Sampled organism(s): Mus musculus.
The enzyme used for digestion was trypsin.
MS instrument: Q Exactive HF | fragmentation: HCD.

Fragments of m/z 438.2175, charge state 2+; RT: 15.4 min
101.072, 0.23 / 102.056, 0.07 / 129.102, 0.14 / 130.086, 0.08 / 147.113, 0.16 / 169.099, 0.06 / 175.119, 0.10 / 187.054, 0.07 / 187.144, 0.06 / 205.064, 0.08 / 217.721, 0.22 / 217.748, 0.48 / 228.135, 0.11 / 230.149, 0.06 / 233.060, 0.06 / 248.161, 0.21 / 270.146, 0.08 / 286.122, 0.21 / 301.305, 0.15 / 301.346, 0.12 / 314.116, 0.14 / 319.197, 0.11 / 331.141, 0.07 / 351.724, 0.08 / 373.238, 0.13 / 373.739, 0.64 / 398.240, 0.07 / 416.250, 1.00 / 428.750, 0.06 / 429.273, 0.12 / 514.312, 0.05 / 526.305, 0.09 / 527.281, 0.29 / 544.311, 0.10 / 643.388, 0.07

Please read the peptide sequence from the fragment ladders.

The precursor ion (m/z 438.2175, charge 2+) has a neutral mass of 874.420 Da.

y ions read from the C-terminal end; the starting point is water plus a proton (19.018):
y1 147.113: +128.095 = K
y2 248.161: +101.048 = T
y3 319.197: +71.036 = A
y4 416.250: +97.053 = P
y5 544.311: +128.061 = Q
Gap from the last y ion to MH+: 331.12 = an open gap

Putting the steps together: {331.12}QPATK. This is not a full sequence.

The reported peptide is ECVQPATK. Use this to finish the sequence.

ECV weighs 331.120, for the gap of 331.12.
The whole peptide comes to 874.422 Da, against 874.420 measured.

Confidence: very strong
Identified fragments:
m/z 101.072: immonium Q
m/z 102.056: a1
m/z 129.102: y1-18
m/z 130.086: y1-17
m/z 147.113: y1
m/z 169.099: internal PA
m/z 205.064: a2
m/z 228.135: internal VQ
m/z 230.149: y2-18
m/z 233.060: b2
m/z 248.161: y2
m/z 270.146: internal PAT
m/z 314.116: b3-18
m/z 319.197: y3
m/z 398.240: y4-18
m/z 416.250: y4
m/z 526.305: y5-18
m/z 527.281: y5-17
m/z 544.311: y5